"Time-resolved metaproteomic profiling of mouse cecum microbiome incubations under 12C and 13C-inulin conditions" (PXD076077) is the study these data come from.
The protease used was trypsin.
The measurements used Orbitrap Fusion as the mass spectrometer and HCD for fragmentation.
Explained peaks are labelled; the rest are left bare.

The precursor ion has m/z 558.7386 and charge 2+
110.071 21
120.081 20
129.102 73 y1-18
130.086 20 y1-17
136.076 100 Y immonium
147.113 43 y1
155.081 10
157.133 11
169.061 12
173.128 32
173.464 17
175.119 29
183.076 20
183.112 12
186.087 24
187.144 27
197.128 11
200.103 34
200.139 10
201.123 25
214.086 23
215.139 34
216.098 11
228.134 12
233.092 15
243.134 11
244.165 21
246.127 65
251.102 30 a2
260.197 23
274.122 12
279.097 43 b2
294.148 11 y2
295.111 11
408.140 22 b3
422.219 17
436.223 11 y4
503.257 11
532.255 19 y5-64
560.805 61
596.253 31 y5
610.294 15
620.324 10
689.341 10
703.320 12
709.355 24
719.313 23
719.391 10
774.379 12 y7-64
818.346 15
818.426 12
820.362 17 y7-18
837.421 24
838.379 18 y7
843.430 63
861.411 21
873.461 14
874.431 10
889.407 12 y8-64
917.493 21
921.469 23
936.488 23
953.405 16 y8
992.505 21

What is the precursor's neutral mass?
Result 1115.463 Da; calc: (m/z − 1.00728) × 2.

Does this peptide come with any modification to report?
Yes, it is modified: carbamidomethylation on C5 and oxidation on M8.

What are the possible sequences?
YDEIC(+57.02)AAM(+15.99)K
Confidence: 99%

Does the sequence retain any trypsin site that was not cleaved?
None.